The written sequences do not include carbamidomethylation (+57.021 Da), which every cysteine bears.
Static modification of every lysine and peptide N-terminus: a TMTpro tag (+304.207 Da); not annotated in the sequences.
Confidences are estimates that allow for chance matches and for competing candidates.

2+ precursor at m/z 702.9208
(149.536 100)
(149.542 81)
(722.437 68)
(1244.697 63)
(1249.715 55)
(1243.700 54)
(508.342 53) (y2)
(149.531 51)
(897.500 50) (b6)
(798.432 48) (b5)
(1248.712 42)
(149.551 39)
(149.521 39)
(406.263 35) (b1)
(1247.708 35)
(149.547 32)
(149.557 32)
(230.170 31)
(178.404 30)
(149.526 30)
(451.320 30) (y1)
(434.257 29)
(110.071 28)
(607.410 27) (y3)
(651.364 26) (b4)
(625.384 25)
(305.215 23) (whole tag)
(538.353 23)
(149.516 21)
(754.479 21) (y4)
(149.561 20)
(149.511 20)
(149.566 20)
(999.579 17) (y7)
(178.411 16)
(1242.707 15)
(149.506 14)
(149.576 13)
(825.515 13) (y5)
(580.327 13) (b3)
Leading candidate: TSSAFVGK, 99%
Theoretical neutral mass: 1403.8270 Da; Mass error: +0.1 ppm; Share of listed intensity explained: 26%; Protein: 26S proteasome non-ATPase regulatory subunit 1 (PSMD1, Q99460); Measured neutral mass: 1403.827 Da; Residues the ladder does not order: none

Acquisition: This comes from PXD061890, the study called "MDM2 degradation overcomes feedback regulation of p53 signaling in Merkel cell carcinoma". Species: Homo sapiens. The protease here was trypsin. Mass spectrometer: Orbitrap Fusion Lumos. Fragmentation method: HCD.